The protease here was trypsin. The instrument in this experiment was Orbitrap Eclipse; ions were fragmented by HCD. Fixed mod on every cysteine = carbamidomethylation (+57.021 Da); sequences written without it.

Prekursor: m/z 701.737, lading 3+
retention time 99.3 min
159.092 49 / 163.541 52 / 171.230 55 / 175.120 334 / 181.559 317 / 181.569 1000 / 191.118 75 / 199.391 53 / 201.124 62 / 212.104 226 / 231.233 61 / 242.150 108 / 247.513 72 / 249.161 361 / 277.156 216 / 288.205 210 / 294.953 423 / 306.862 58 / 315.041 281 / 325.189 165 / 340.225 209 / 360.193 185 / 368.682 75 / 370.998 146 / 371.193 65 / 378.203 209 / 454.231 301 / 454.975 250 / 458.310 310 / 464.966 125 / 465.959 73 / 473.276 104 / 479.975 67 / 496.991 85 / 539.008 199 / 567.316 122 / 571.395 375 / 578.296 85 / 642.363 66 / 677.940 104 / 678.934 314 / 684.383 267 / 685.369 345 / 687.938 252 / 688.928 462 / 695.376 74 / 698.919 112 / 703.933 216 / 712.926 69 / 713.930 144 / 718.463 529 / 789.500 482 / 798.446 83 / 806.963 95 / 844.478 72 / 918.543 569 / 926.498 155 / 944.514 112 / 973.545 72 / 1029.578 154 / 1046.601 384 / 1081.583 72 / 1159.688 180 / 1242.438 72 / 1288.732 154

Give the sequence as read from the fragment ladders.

Precursor m/z 701.737 at 3+ works out to 2102.189 Da neutral mass.

y series, read from the C-terminus, starting from water plus a proton (19.018):
y1 175.120: +156.102 = R
y2 288.205: +113.085 = L/I
y ion 458.310: +170.105 = tentatively A + V, or G + L/I, order unknown
y ion 571.395: +113.085 = L/I
y ion 718.463: +147.068 = F
y ion 789.500: +71.037 = A
y ion 918.543: +129.043 = E
y ion 1046.601: +128.058 = Q
y ion 1159.688: +113.087 = L/I
y ion 1288.732: +129.044 = E
From the final y ion to the full peptide (MH+): 814.46 = residues not identified by this step

b ladder, read from the N-terminal end, beginning with a proton (1.007):
b2 277.156: +276.149 = tentatively L/I + Y, order unknown
b3 378.203: +101.047 = T
b ion 944.514: +566.311 = residues not identified by this step

Given the precursor mass, the b ion at 378.203 and the y ion at 1288.732 break bonds that are 437.27 apart: residues not identified by this step

Reading, N- to C-terminus: {276.149}T{437.27}ELQEAFL{170.105}LR (unresolved stretches are given as masses). I and L are not distinguished.

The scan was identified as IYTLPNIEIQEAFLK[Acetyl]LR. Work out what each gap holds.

276.149 = IY (calculated 276.147)
437.27 = LPNI (calculated 437.264)
170.105 = K[Acetyl] (calculated 170.106)
Total: 2102.178 Da calculated, 2102.189 Da from the precursor.

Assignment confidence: confident, 99%
What each peak is:
175.120 y1
212.104 int. PN
242.150 int. IQ
249.161 a2
277.156 b2
288.205 y2
325.189 int. LPN
360.193 b3-H2O
371.193 int. EIQ
378.203 b3
454.231 int. PNIE
458.310 y3
473.276 b4-H2O
567.316 int. PNIEI
571.395 y4
695.376 int. PNIEIQ
718.463 y5
789.500 y6
798.446 b7-NH3
806.963 y13(2+)
918.543 y7
926.498 b8-H2O
944.514 b8
1029.578 y8-NH3
1046.601 y8
1159.688 y9
1288.732 y10